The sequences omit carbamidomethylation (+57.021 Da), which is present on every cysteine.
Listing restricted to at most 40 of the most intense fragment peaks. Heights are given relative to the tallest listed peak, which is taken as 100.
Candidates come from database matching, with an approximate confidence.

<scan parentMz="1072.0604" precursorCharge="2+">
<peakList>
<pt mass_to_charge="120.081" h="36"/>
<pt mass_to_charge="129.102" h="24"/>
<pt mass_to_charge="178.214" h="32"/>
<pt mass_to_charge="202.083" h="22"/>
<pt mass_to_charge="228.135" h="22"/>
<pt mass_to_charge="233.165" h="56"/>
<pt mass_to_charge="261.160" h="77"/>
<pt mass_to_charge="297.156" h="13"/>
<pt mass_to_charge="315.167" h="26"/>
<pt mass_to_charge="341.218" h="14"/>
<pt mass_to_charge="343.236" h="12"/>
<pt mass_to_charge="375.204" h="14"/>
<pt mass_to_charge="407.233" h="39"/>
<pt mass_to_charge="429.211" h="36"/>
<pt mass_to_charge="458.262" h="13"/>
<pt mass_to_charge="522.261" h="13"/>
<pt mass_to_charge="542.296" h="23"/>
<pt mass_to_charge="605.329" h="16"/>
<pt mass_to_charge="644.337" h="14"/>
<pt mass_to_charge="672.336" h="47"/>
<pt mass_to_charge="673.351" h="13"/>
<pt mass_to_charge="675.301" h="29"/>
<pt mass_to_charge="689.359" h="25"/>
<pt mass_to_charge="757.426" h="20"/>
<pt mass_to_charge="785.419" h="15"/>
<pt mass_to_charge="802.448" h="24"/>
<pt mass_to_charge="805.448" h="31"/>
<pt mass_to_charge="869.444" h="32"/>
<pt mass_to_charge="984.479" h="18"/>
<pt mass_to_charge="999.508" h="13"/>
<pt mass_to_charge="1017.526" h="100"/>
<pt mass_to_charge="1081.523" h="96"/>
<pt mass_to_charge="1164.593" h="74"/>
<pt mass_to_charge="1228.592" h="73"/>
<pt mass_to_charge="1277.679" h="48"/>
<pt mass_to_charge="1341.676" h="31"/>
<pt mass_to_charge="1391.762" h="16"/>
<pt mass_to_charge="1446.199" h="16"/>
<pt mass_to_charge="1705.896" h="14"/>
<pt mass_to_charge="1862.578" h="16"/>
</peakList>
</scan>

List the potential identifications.
IFLNSNLIFPDSLFDM[+15.9949]IK, almost certain

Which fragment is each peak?
  120.08 immonium F
  129.10 y1-H2O
  202.08 internal NS
  228.14 internal LN
  233.17 a2
  261.16 b2
  297.16 internal LNS-H2O
  315.17 internal LNS
  341.22 internal NLI
  343.24 y3-CH4SO
  375.20 internal FLN
  407.23 y3
  429.21 internal LNSN
  458.26 y4-CH4SO
  522.26 y4
  605.33 y5-CH4SO
  672.34 b6-NH3
  673.35 b6-NH3+i
  675.30 internal PDSLFD
  689.36 b6
  785.42 b7-NH3
  802.45 b7
  805.45 y7-CH4SO
  869.44 y7
  984.48 y8
  1017.53 y9-CH4SO
  1081.52 y9
  1164.59 y10-CH4SO
  1228.59 y10
  1277.68 y11-CH4SO
  1341.68 y11
  1705.90 y15-CH4SO

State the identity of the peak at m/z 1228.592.
At m/z 1228.592 the ion is y10, which denotes the last 10 residues (FPDSLFDMIK), charge 1+.